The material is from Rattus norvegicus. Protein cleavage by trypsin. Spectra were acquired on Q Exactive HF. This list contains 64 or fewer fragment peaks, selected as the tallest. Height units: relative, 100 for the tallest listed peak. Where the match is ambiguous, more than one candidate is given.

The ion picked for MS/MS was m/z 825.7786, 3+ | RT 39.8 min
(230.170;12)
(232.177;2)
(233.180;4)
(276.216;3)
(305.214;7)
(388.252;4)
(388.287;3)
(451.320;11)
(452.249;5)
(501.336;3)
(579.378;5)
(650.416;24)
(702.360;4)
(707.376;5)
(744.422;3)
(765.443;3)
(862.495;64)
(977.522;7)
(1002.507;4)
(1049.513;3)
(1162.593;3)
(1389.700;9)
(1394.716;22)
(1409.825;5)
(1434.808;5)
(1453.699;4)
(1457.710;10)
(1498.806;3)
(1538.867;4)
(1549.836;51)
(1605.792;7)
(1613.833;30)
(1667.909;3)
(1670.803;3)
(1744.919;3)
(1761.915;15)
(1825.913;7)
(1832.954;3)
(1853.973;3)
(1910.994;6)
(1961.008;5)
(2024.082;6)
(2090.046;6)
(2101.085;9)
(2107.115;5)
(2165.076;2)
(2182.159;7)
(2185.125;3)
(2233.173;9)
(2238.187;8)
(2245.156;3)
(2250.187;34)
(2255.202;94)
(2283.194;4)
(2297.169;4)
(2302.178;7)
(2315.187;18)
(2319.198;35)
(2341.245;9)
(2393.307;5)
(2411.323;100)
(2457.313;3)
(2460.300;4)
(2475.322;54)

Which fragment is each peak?
305.214 -> intact tag | 451.320 -> y1 | 452.249 -> b1 | 501.336 -> b2-64 | 579.378 -> y2 | 650.416 -> y3 | 744.422 -> b5-64 | 765.443 -> y4 | 862.495 -> y5 | 977.522 -> y6 | 1002.507 -> b7-64 | 1409.825 -> y7 | 1434.808 -> b8-64 | 1498.806 -> b8 | 1538.867 -> y8 | 1549.836 -> b9-64 | 1613.833 -> b9 | 1667.909 -> y9 | 1761.915 -> b11-64 | 1825.913 -> b11 | 1832.954 -> b12-64 | 1853.973 -> y11 | 1910.994 -> y12 | 1961.008 -> b13-64 | 2024.082 -> y13 | 2475.322 -> precursor

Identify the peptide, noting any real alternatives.
(+304.21)-M(+15.99)LGGEEEK(+304.21)DPDAQK(+304.21), probability 99%

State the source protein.
Complexin-2 (Cplx2, P84087), residues 19 to 32.

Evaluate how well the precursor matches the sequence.
With a calculated m/z of 825.7788, the error comes to -0.2 ppm.